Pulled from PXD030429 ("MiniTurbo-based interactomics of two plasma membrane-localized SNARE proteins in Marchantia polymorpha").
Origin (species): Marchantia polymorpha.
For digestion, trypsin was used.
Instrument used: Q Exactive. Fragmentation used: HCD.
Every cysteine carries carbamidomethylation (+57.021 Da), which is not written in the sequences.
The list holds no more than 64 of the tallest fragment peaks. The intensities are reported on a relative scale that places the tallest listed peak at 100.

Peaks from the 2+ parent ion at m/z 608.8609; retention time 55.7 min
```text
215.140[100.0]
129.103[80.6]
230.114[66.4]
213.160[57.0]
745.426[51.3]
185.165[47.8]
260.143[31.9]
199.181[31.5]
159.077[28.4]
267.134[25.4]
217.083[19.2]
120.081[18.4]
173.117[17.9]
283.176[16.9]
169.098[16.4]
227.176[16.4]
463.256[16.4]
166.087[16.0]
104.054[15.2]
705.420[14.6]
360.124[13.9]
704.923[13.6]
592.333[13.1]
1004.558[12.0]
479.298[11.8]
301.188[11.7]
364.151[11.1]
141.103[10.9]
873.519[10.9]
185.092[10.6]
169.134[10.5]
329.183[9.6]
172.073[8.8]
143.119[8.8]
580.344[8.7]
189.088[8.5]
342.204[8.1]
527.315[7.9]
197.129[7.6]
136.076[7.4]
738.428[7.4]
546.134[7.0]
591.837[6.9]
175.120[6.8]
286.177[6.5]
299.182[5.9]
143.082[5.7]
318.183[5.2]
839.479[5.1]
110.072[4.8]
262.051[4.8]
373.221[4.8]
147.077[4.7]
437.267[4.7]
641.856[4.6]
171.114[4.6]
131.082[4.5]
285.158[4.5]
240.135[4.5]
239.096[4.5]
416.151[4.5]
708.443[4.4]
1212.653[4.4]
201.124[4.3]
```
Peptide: VLMKPGKPVTF
ID confidence: 99%
Modified residues: none
Mass error: +1.9 ppm
Matched intensity: 31%
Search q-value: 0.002
Specificity: one end was not made by the enzyme
Marked peaks: [(104.054, "imm M"), (120.081, "imm F"), (166.087, "y(1)"), (185.165, "a(2)"), (213.160, "b(2)"), (267.134, "y(2)"), (283.176, "internal KPG"), (373.221, "y(7)^2+"), (437.267, "y(8)^2+"), (463.256, "y(4)"), (479.298, "internal PGKPV"), (580.344, "internal PGKPVT"), (745.426, "y(7)"), (873.519, "y(8)"), (1004.558, "y(9)")]